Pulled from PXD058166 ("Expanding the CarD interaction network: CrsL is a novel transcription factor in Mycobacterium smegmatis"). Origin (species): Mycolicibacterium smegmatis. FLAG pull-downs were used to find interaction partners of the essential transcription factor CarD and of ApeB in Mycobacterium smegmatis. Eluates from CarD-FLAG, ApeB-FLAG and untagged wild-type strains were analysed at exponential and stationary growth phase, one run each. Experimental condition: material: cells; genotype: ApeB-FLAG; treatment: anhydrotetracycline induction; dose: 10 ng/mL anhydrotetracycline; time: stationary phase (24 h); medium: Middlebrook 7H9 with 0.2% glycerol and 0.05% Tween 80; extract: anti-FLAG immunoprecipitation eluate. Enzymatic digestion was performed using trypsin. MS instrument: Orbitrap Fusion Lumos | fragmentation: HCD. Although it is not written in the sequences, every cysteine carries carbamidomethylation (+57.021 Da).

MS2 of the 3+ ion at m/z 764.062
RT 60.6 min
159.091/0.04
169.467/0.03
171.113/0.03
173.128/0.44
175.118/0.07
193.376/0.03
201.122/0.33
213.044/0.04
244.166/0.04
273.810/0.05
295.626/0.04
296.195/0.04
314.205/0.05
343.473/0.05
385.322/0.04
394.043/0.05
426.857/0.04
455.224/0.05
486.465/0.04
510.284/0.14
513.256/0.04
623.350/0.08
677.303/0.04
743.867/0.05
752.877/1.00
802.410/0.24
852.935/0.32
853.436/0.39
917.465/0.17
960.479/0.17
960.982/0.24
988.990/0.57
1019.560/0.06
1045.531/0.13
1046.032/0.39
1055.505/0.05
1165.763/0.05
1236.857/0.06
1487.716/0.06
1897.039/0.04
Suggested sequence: SLLGSQTVPWSDIEGLRFER - highly likely, 90%
Intensity explained: 76%
Neutral mass: 2289.164 Da
Fragment ions: 175.118 (y1), 1019.560 (y8), 510.284 (y8^2), 752.877 (y12^2), 802.410 (y13^2), 852.935 (y14^2), 960.479 (y16^2), 988.990 (y17^2), 1045.531 (y18^2), 201.122 (b2), 314.205 (b3), 1487.716 (y12-NH3), 743.867 (y12-H2O^2), 296.195 (b3-H2O), 173.128 (a2), 171.113 (internal LG), 159.091 (W immonium), 853.436 (y14^2 isotope), 960.982 (y16^2 isotope)